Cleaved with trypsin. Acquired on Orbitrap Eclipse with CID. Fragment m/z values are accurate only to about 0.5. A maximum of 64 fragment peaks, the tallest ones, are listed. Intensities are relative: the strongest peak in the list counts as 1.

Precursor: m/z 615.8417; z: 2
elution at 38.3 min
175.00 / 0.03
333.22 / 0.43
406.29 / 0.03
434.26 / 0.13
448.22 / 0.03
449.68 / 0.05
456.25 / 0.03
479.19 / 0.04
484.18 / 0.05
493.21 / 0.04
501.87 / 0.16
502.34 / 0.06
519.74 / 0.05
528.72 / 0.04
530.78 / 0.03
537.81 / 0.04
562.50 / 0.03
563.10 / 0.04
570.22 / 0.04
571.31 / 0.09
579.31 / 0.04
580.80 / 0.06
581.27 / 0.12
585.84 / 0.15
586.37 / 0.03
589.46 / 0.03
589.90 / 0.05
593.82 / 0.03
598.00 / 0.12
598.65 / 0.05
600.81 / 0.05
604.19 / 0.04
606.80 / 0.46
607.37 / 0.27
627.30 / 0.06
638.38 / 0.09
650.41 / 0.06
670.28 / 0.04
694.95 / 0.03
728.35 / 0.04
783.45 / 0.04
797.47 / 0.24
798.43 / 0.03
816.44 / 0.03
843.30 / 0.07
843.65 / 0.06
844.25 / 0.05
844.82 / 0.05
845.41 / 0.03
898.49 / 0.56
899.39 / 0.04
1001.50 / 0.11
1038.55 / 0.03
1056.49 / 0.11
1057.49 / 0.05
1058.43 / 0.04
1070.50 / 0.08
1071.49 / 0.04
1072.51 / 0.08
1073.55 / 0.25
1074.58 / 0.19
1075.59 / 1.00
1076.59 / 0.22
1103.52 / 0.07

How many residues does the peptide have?
8 residues.

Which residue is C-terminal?
Arginine, i.e. R.

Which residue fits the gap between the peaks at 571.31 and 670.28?
The match is valine (V): gap 98.97, residue mass 99.07.

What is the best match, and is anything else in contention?
[+304.2071]-EHVLDSAR [very high]

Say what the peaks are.
175.00 (y1); 333.22 (y3); 406.29 (a1); 434.26 (b1); 448.22 (y4); 571.31 (b2); 606.80 (parent-18^2+); 670.28 (b3); 783.45 (b4); 797.47 (y7); 798.43 (y7 iso1); 898.49 (b5); 899.39 (b5 iso1); 1038.55 (b7-18); 1056.49 (b7); 1057.49 (b7 iso1)

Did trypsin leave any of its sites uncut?
None present.

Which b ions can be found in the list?
b1, b2, b3, b4, b5 and b7.